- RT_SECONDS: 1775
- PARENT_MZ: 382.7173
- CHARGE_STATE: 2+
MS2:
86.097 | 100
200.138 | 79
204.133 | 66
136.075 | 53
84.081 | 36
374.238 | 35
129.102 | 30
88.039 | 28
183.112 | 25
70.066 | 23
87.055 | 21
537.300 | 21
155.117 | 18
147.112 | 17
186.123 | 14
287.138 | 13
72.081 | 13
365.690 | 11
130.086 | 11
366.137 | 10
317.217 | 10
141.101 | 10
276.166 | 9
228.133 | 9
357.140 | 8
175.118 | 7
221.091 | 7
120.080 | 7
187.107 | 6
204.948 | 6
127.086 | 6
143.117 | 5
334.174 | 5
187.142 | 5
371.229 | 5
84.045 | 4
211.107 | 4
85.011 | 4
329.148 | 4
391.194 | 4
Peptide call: NLYGIGK [confident]
Modified residues: none
Elemental formula: C35H57N9O10
Theoretical neutral mass: 763.4228 Da
Error: -3.6 ppm
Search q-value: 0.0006
Protein match: IPT/TIG domain-containing protein (NITMOv2_2480, A0A0K2GD69)
Residues: 496-502
Protein's organism: Nitrospira moscoviensis
Stretches of unproven order: N1-L2
Fragment matches:
84.081 immonium K-NH3
86.097 immonium L/I
87.055 a1
129.102 y1-H2O
130.086 y1-NH3
136.075 immonium Y
147.112 y1
186.123 y2-H2O
187.107 y2-NH3
200.138 a2
204.133 y2
211.107 b2-NH3
221.091 int. YG
228.133 b2
317.217 y3
334.174 int. LYG
374.238 y4
391.194 b3
537.300 y5

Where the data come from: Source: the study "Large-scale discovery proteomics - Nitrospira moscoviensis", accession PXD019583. The biological source of the sample is Nitrospira moscoviensis. Sample conditions: run type: fraction series; strain: M-1; genome: NZ_CP011801.1; material: cells; medium: NOB mineral salts medium with nitrite; setting: membrane bioreactor, steady state; extract: soluble protein fraction, high pH reversed-phase fractionated; fraction: high pH fraction 3. Peptides were produced with trypsin as the protease. The instrument was Q Exactive.